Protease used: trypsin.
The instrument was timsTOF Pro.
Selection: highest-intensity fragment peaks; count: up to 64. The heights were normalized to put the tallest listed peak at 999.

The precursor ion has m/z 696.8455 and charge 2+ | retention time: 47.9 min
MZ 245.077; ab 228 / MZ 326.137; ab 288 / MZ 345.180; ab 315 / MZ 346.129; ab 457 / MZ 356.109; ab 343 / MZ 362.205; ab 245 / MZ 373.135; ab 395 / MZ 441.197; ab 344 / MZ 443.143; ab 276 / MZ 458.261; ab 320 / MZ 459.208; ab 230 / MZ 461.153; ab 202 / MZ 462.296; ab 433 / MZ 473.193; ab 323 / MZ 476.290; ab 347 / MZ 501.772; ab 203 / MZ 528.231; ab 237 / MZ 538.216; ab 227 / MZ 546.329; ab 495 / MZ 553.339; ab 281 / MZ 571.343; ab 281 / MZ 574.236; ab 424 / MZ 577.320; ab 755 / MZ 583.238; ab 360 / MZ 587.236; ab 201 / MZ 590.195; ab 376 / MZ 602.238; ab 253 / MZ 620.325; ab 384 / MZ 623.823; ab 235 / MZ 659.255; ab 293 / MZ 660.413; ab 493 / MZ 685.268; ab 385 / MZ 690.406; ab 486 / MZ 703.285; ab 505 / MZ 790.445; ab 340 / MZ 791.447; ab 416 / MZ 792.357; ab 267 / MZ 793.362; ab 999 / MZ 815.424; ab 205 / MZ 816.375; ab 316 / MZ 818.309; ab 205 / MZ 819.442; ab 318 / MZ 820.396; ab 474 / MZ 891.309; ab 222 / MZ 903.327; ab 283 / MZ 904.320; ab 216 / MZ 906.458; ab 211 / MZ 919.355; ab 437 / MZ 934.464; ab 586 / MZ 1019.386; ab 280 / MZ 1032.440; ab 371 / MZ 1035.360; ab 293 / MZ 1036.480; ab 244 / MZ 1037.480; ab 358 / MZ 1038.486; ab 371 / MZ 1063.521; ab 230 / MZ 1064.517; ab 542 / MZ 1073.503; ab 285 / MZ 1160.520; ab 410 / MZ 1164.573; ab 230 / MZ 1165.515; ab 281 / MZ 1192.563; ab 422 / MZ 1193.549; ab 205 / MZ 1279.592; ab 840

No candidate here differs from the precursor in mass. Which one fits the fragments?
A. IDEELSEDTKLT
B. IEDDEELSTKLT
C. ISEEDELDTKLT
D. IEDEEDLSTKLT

Answer C: ISEEDELDTKLT.

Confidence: 99%
Assignments: [(345.180, "internal-DTK"), (441.197, "b4-H2O"), (458.261, "internal-LDTK"), (459.208, "b4"), (461.153, "internal-SEED"), (462.296, "y4"), (574.236, "b5"), (577.320, "y5"), (685.268, "b6-H2O"), (690.406, "y6"), (703.285, "b6"), (816.375, "b7"), (819.442, "y7"), (934.464, "y8"), (1032.440, "b9"), (1063.521, "y9"), (1160.520, "b10"), (1192.563, "y10"), (1279.592, "y11")]